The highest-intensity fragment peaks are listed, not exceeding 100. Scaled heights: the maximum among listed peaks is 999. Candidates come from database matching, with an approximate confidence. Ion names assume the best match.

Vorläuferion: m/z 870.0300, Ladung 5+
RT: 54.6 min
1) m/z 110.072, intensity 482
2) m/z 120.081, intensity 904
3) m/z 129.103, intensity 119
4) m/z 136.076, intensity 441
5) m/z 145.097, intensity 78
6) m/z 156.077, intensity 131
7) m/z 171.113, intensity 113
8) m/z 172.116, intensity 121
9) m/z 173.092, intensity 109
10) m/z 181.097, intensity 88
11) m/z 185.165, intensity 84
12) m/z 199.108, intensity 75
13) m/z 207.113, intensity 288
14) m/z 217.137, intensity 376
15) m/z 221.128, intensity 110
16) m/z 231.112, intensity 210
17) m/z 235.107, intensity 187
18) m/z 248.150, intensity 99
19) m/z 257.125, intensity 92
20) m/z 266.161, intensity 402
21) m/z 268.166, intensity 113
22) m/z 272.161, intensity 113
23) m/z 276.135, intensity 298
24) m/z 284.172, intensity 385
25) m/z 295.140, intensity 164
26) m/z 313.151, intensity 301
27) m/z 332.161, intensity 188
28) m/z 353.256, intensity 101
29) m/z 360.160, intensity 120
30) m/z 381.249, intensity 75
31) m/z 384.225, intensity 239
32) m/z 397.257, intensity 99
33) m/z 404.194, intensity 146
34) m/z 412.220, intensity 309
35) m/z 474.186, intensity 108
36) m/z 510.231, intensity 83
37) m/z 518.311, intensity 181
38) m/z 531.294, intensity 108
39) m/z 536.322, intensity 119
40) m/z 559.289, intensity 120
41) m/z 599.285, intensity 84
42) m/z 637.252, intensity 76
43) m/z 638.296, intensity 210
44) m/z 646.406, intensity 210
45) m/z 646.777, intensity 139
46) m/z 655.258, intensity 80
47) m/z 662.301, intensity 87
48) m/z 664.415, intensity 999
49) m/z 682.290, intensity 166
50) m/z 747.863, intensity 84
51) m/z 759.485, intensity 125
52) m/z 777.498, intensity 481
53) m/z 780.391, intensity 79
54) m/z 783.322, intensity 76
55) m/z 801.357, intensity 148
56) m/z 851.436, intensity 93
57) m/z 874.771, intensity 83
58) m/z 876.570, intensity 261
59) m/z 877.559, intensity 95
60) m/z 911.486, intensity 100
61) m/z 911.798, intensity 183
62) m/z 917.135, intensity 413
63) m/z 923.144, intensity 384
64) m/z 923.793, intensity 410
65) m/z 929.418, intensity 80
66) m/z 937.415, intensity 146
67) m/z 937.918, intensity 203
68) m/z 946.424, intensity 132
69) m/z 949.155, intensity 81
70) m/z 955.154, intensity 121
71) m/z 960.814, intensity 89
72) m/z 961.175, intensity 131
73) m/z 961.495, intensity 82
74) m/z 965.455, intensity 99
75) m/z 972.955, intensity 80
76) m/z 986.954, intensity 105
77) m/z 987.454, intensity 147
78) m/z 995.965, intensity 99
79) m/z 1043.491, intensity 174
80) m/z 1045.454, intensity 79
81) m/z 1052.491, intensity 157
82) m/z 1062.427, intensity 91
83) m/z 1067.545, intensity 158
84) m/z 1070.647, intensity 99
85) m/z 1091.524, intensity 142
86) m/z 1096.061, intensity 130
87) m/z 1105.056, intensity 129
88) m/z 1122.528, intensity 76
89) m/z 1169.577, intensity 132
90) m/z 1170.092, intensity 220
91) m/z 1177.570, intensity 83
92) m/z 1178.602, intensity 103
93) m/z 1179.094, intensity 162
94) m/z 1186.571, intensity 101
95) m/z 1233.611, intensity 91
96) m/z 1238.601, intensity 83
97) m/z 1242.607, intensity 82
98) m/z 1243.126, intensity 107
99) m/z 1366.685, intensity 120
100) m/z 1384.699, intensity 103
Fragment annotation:
284.172,y2
397.257,y3
664.415,y6
777.498,y7
876.570,y8
1070.647,y10
1105.056,y20^2
1178.602,y21^2
923.144,y25^3
960.814,y26^3
129.103,y1-18
266.161,y2-18
1067.545,y19-18^2
1096.061,y20-18^2
1169.577,y21-18^2
1170.092,y21-17^2
268.166,int(LPG)
272.161,int(TAV)
295.140,int(PTN-18)
313.151,int(PTN)
381.249,int(AVIP)
404.194,int(FQQ)
412.220,int(PTNV)
518.311,int(PGLIH)
559.289,int(PTNVF)
110.072,imm H
120.081,imm F
136.076,imm Y
1179.094,y21^2 13C
Ranked matches: {"YFQQYGC(+57.02)TFTAVIPTNVFGPHDNFNIEDGHVLPGLIHK": 0.90}
Mods: carbamidomethylation on C7
Formula: C201H289N51O56S
Monoisotopic mass: 4345.1055 Da
Precursor mass error: +1.9 ppm

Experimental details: The sample originates from Homo sapiens. The method of fragmentation was HCD.